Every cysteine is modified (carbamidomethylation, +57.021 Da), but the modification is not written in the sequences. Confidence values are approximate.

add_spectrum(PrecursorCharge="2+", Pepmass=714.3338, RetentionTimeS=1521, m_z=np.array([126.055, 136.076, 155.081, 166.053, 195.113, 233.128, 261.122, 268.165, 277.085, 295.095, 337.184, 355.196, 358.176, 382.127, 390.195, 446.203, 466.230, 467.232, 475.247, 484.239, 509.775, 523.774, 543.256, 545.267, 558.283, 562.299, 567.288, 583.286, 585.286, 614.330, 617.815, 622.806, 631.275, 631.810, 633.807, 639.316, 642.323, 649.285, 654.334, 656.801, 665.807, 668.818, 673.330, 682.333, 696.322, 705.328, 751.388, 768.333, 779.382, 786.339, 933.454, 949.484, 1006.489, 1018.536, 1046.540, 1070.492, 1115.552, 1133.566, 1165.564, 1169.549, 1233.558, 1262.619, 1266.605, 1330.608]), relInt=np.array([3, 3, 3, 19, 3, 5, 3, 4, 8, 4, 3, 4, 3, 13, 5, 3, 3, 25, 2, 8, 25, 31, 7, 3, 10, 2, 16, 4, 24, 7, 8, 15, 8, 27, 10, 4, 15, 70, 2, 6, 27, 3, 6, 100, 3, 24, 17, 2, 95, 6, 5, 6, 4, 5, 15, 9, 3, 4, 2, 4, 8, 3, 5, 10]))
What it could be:
  PPYGQVHPGISEM[+15.9949]	almost certain
Modified residues: oxidation on M13; Molecular formula: C63H94N16O20S; Precursor error: -1.4 ppm; Explained intensity: 90%; Bonds covered: 10 of 12; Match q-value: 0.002; Measured neutral mass: 1426.653 Da; Order not shown by the fragments: G4-Q5, P8-G9
Annotated peaks: [(136.076, "imm(Y)"), (155.081, "internal PG"), (166.053, "y1"), (195.113, "b2"), (233.128, "internal PY-CO"), (261.122, "internal PY"), (268.165, "internal PGI"), (277.085, "y2-H2O"), (295.095, "y2"), (355.196, "internal PGIS"), (358.176, "b3"), (382.127, "y3"), (390.195, "b7++"), (446.203, "internal PYGQ"), (467.232, "b9++"), (484.239, "internal PGISE"), (523.774, "b10++"), (543.256, "b5"), (545.267, "internal PYGQV"), (558.283, "b11-H2O++"), (567.288, "b11++"), (585.286, "y6-CH4SO"), (614.330, "a6"), (622.806, "b12-H2O++"), (631.275, "y6-H2O"), (631.810, "b12++"), (633.807, "y12-CH4SO++"), (642.323, "b6"), (649.285, "y6"), (656.801, "y12-H2O++"), (665.807, "y12++"), (682.333, "parent-CH4SO++"), (705.328, "parent-H2O++"), (751.388, "a7"), (768.333, "y7-H2O"), (779.382, "b7"), (786.339, "y7"), (933.454, "b9"), (1006.489, "y10-CH4SO"), (1046.540, "b10"), (1070.492, "y10"), (1115.552, "b11-H2O"), (1133.566, "b11"), (1169.549, "y11-CH4SO"), (1233.558, "y11"), (1262.619, "b12"), (1266.605, "y12-CH4SO"), (1330.608, "y12")]

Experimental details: The sample: run type: standard; material: synthetic tryptic peptide pool. Fragmentation was carried out by HCD, with Orbitrap Fusion ETD as the instrument. Origin: chemical peptide synthesis.